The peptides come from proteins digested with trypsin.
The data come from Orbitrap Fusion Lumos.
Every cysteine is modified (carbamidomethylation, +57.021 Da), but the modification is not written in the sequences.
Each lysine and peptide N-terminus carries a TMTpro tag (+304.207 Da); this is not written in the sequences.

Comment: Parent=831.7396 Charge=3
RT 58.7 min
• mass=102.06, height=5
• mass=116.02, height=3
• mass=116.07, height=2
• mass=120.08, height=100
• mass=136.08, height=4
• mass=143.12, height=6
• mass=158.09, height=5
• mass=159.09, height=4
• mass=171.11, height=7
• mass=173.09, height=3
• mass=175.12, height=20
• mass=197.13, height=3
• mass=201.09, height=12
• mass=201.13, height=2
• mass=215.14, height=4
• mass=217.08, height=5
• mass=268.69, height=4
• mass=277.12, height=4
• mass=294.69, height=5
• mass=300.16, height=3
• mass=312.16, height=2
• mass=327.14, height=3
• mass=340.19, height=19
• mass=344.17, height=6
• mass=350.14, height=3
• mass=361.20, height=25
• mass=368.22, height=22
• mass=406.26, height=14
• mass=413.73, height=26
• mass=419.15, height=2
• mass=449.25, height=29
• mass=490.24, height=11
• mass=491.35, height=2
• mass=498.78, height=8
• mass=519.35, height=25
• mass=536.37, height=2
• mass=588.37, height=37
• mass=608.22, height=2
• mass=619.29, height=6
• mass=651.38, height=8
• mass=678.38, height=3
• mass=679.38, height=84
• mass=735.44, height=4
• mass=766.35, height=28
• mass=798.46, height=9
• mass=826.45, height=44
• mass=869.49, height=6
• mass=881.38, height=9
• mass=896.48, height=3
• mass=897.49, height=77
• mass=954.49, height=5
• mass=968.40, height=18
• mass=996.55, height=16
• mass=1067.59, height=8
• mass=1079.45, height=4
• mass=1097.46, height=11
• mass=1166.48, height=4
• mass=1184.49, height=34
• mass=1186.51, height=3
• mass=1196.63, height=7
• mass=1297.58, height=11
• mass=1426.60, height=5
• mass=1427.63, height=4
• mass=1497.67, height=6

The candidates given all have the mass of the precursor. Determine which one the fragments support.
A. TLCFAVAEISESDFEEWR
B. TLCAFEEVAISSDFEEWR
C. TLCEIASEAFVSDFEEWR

Candidate A, TLCFAVAEISESDFEEWR. For the b and y ions, the match counts are 17 for A, 11 for B and 10 for C.

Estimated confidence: almost certain
Fragment annotation: y1 at 175.12 | y2 at 361.20 | y3 at 490.24 | y4 at 619.29 | y5 at 766.35 | y6 at 881.38 | y8 at 1097.46 | y9 at 1184.49 | y10 at 1297.58 | b1 at 406.26 | b2 at 519.35 | b3 at 679.38 | b4 at 826.45 | b5 at 897.49 | b6 at 996.55 | b7 at 1067.59 | b8 at 1196.63 | y1-NH3 at 158.09 | y2-NH3 at 344.17 | y8-H2O at 1079.45 | y9-H2O at 1166.48 | a2 at 491.35 | a3 at 651.38 | a4 at 798.46 | a5 at 869.49 | int. AV-CO at 143.12 | int. AV at 171.11 | int. AE-CO at 173.09 | int. AE at 201.09 | int. IS at 201.13 | int. SE at 217.08 | int. FE at 277.12 | int. VAE at 300.16 | int. SDF at 350.14 | int. SESD at 419.15 | Imm-E at 102.06 | Imm-F at 120.08 | Imm-W at 159.09